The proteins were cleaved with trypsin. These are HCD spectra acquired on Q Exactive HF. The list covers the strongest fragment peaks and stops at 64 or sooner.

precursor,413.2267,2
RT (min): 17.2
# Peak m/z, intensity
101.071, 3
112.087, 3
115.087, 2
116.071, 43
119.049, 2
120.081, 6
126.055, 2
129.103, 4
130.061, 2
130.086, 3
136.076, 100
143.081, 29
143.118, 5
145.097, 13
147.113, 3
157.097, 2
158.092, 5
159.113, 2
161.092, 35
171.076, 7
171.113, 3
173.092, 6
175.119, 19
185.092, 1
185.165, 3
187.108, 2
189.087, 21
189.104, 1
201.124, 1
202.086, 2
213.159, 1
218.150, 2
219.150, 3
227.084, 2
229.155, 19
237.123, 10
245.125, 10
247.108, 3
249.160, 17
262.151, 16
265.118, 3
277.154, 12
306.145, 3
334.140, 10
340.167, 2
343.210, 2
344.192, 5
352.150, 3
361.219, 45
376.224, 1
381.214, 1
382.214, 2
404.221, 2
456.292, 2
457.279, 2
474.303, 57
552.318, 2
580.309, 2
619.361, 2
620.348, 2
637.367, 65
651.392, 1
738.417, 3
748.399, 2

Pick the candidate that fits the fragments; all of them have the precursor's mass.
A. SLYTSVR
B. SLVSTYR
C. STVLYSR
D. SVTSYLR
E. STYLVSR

Which one? E, STYLVSR. Looking at matched b and y ions, we get 4 for A, 3 for B, 5 for C, 3 for D and 8 for E.

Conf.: 0.99
Annotated peaks: 112.087 = imm. R-NH3; 136.076 = imm. Y; 158.092 = y1-NH3; 159.113 = int. VS-CO; 161.092 = a2; 171.076 = b2-H2O; 175.119 = y1; 185.165 = int. LV-CO; 187.108 = int. VS; 189.087 = b2; 213.159 = int. LV; 237.123 = int. TY-CO; 245.125 = y2-NH3; 247.108 = int. TY-H2O; 249.160 = int. YL-CO; 262.151 = y2; 265.118 = int. TY; 277.154 = int. YL; 334.140 = b3-H2O; 343.210 = y3-H2O; 344.192 = y3-NH3; 352.150 = b3; 361.219 = y3; 376.224 = int. YLV; 404.221 = p-H2O^2; 456.292 = y4-H2O; 457.279 = y4-NH3; 474.303 = y4; 619.361 = y5-H2O; 637.367 = y5; 738.417 = y6